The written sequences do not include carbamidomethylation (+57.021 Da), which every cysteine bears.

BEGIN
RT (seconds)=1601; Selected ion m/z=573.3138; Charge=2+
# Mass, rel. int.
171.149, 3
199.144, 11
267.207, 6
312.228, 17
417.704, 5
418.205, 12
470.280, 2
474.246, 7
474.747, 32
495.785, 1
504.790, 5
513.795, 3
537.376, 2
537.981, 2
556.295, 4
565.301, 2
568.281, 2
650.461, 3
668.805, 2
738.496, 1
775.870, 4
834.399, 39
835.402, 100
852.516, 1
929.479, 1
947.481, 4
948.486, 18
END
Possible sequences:
* VVIPSGPYDAK, 60%
* something else, 40%
Measured neutral mass: 1144.613 Da
Assignments: 834.40 -> y8, 312.23 -> b3, 199.14 -> b2, 474.25 -> y9++, 417.70 -> y8++, 947.48 -> y9, 171.15 -> a2, 929.48 -> y9-H2O

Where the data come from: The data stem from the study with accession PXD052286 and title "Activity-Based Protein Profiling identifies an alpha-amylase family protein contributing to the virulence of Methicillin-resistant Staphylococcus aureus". Taxon: Staphylococcus aureus. The sample: strain: USA300 JE2; material: cells; medium: tryptic soy agar with 100 mM MgCl2; time: 24 h growth; extract: streptavidin enrichment of probe-labelled proteins. enzyme=trypsin. Instrument and fragmentation method: LTQ Orbitrap, CID.